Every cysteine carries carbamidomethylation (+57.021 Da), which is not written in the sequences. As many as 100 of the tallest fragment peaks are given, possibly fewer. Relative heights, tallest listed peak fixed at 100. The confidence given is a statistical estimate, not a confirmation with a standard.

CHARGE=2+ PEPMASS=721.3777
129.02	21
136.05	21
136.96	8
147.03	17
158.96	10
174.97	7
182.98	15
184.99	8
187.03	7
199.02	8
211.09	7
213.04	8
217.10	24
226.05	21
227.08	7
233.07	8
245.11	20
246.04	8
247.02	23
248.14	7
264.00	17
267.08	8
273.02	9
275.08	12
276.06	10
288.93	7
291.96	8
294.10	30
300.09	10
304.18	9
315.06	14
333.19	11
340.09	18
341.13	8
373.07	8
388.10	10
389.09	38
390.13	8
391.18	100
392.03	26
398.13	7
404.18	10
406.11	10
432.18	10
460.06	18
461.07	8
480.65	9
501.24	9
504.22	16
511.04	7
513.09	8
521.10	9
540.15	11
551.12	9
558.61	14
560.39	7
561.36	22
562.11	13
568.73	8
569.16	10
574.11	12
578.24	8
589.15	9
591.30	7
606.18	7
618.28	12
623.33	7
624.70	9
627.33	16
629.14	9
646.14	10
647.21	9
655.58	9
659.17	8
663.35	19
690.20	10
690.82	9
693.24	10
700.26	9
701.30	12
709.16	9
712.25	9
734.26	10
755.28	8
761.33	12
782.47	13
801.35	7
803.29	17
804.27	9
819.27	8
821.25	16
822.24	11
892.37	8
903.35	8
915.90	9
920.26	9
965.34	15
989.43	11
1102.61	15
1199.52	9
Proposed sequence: QYNAFQSVIPFK
Posterior probability: 0.99
Modified residues: none; Precursor error: +0.5 ppm; Matched intensity: 34%; Bond coverage: 8 of 11; Source protein: Tetratricopeptide TPR_2 (Tery_3239, Q10ZH0); Location: 881-892; Taxon: Trichodesmium erythraeum
Ion assignments: 129.02 = y(1)-18; 136.05 = imm Y; 147.03 = y(1); 264.00 = a(2); 275.08 = b(2)-17; 291.96 = b(2); 294.10 = y(2); 388.10 = b(3)-18; 389.09 = b(3)-17; 390.13 = b(3)-17 M+1; 391.18 = y(3); 392.03 = y(3) M+1; 406.11 = b(3); 460.06 = b(4)-17; 504.22 = y(4); 606.18 = b(5)-18; 690.20 = y(6); 712.25 = parent-18^2; 734.26 = b(6)-18; 801.35 = y(7)-17; 821.25 = b(7)-18; 965.34 = y(8)

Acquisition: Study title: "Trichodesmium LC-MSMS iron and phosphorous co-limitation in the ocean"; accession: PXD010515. Sample organism: Trichodesmium erythraeum IMS101. Experimental condition: strain: IMS101. The peptides result from digestion with trypsin. MS used: Orbitrap Fusion. MS2 resolution: low (0.5 m/z tolerance).